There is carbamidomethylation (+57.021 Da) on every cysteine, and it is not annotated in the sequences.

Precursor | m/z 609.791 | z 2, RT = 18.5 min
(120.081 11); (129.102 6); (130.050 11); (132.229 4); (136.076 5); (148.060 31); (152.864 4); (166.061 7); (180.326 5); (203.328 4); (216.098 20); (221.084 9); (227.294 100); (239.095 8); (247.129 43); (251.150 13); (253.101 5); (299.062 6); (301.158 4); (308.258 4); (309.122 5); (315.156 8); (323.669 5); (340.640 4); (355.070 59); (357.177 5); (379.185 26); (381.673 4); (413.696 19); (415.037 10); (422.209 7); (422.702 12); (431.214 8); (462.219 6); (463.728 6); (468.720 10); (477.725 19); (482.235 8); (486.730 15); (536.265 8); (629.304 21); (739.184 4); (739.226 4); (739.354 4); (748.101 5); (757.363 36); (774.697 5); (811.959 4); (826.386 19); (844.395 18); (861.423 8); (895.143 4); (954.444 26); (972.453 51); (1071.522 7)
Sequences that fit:
  IHSGSFQSQVE, probability 99%
Modified residues: none
Elemental formula: C52H79N15O19
Calculated monoisotopic mass: 1217.5677 Da
Backbone bonds with an ion: 7 of 10
Observed mass: 1217.567 Da
Order not fixed by the main ion series: I1-H2, S3-S5
Matched peaks:
* 120.081 = immonium F
* 130.050 = y(1)-H2O
* 148.060 = y(1)
* 216.098 = int. QS
* 247.129 = y(2)
* 251.150 = b(2)
* 315.156 = b(6) 2+
* 357.177 = y(3)-H2O
* 379.185 = b(7) 2+
* 413.696 = b(8)-H2O 2+
* 422.702 = b(8) 2+
* 462.219 = y(4)
* 477.725 = b(9)-H2O 2+
* 482.235 = b(5)
* 486.730 = b(9) 2+
* 536.265 = b(10) 2+
* 629.304 = b(6)
* 739.354 = b(7)-H2O
* 757.363 = b(7)
* 826.386 = b(8)-H2O
* 844.395 = b(8)
* 954.444 = b(9)-H2O
* 972.453 = b(9)
* 1071.522 = b(10)

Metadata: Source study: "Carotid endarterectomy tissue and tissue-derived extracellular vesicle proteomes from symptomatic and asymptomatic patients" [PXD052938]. Source species: Homo sapiens. The protease used was trypsin. The mass spectrometer used was Orbitrap Exploris 480, with HCD as the fragmentation method.